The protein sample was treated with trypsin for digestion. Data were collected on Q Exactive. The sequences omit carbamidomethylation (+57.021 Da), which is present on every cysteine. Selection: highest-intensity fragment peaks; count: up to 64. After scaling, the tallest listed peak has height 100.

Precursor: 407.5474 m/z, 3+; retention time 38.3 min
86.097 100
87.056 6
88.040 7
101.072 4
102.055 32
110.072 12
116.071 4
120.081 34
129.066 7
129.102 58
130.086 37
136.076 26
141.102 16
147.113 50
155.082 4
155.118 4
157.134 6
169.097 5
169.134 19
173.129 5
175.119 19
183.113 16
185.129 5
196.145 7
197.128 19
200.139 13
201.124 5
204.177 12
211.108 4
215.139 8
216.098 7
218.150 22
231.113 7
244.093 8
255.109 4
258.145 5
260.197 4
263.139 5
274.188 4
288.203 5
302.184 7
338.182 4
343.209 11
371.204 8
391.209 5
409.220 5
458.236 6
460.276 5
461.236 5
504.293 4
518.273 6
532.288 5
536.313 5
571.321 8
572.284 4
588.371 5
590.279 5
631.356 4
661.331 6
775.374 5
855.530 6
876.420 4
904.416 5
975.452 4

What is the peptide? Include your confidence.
{"VDRFLENEAK": "99%"}

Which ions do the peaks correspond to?
Imm-L/I	86.097
Imm-N	87.056
Imm-D	88.040
Imm-E	102.055
Imm-F	120.081
y_1-H2O	129.102
y_1-NH3	130.086
y_1	147.113
y_2-H2O	200.139
y_2-NH3	201.124
y_2	218.150
a_3	343.209
b_3	371.204
y_4	461.236
b_4	518.273
int DRFL	532.288
y_5	590.279
b_5	631.356

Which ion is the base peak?
At m/z 86.097: Imm-L/I, corresponding to the immonium ion of leucine or isoleucine.

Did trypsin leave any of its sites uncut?
Yes; the enzyme missed 1, after R3.

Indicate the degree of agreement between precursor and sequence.
From the calculated m/z, 407.5472, an error of +0.5 ppm follows.